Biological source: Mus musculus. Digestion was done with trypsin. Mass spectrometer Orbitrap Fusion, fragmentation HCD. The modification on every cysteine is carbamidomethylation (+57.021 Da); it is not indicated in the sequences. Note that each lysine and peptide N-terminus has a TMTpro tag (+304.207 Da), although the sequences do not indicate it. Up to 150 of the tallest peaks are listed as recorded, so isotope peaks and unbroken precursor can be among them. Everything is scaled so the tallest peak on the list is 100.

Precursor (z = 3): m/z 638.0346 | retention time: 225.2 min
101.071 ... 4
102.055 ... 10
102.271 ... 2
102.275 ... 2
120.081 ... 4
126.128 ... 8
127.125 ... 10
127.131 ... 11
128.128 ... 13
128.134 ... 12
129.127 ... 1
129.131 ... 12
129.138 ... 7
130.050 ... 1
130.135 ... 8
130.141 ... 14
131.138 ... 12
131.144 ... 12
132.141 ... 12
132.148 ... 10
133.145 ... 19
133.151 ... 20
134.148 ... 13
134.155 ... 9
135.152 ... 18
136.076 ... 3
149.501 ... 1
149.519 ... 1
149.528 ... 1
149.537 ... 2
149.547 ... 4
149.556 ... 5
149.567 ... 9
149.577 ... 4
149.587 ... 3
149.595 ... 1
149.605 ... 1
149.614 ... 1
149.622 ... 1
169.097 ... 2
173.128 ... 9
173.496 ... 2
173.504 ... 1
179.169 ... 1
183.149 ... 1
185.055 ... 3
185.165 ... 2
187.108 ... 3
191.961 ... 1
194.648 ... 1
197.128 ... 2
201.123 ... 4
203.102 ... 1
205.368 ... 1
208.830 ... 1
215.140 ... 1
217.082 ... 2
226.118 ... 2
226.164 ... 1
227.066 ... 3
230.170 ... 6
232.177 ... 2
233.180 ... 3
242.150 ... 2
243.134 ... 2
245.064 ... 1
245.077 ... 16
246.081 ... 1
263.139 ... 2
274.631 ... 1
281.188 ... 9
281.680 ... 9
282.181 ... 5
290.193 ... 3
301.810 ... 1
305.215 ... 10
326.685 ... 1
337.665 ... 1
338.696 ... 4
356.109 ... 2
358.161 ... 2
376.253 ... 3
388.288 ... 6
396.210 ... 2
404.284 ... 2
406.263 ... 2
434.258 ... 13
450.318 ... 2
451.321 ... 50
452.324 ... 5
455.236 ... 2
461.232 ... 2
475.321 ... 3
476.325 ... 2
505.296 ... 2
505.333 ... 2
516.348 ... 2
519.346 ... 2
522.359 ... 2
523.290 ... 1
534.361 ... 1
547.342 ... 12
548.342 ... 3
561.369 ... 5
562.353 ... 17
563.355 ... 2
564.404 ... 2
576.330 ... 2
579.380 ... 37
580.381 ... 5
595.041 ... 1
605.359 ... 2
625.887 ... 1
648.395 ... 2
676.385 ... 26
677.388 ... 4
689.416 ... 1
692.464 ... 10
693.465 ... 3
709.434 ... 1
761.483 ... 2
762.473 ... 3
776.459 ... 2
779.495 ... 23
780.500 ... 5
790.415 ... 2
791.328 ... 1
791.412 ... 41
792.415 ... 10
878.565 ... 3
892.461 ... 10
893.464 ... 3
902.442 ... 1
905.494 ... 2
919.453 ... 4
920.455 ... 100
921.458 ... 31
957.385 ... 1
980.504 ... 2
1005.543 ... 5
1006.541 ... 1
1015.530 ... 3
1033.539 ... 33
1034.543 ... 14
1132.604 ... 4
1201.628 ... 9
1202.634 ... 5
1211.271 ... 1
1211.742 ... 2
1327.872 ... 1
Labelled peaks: y1 +K 451.321 | y1^2 226.164 | y2 +Q 579.380 | y2^2 290.193 | y3 +L 692.464 | y4 +S 779.495 | b1 +E 434.258 | b2 +L 547.342 | b3 +E 676.385 | b5 +SE 892.461 | b6 +L 1005.543 | y2-H2O 561.369 | y2-NH3 562.353 | y2-NH3^2 281.680 | y4-H2O 761.483 | y4-NH3 762.473 | a1 406.263 | a2 519.346 | a3 648.395 | imm Q 101.071 | imm E 102.055 | cleaved tag 305.215 | tag reporter 126.128 | tag reporter 127.125 | tag reporter 127.131 | tag reporter 128.128 | tag reporter 128.134 | tag reporter 129.127 | tag reporter 129.131 | tag reporter 129.138 | tag reporter 130.135 | tag reporter 130.141 | tag reporter 131.138 | tag reporter 131.144 | tag reporter 132.141 | tag reporter 132.148 | tag reporter 133.145 | tag reporter 133.151 | tag reporter 134.148 | tag reporter 134.155 | tag reporter 135.152 | y2-NH3^2 isotope 282.181 | y1 isotope 452.324 | b2 isotope 548.342 | y2-NH3 isotope 563.355 | y2 isotope 580.381 | b3 isotope 677.388 | y3 isotope 693.465 | y4 isotope 780.500 | b5 isotope 893.464 | b6 isotope 1006.541
Top hit: ELESELQSLQK, confident
PTMs: only the fixed ones
Error: +0.5 ppm
Source protein: Kinesin-like protein KIF15 (Kif15, Q6P9L6)
Residues: 615-625
Taxon: Mus musculus
Measured neutral mass: 1911.082 Da
Residues whose order the peaks leave open: S4-E5